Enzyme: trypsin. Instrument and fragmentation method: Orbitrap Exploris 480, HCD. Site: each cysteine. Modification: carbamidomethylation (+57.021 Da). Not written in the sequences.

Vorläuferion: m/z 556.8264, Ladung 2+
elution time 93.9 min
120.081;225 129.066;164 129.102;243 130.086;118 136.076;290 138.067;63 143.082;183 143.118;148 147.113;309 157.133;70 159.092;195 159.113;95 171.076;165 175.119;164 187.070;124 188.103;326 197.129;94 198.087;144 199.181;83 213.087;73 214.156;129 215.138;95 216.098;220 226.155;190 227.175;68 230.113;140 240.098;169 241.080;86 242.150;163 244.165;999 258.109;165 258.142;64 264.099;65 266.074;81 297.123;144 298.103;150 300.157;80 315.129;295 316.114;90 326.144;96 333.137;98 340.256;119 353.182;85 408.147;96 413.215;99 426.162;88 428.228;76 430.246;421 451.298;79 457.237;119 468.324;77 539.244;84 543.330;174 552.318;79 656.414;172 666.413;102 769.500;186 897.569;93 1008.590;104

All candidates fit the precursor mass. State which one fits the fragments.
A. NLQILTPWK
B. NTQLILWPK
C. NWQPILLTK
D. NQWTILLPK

B.

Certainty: very strong
Explained peaks: 129.102 (y1-H2O); 130.086 (y1-NH3); 147.113 (y1); 159.092 (imm(W)); 188.103 (a2); 198.087 (b2-H2O); 199.181 (LI-CO internal); 214.156 (QL-CO internal); 216.098 (b2); 226.155 (y2-H2O); 227.175 (LI internal); 230.113 (TQ internal); 242.150 (QL internal); 244.165 (y2); 326.144 (b3-H2O); 413.215 (y3-NH3); 430.246 (y3); 457.237 (b4); 543.330 (y4); 552.318 (b5-H2O); 656.414 (y5); 769.500 (y6)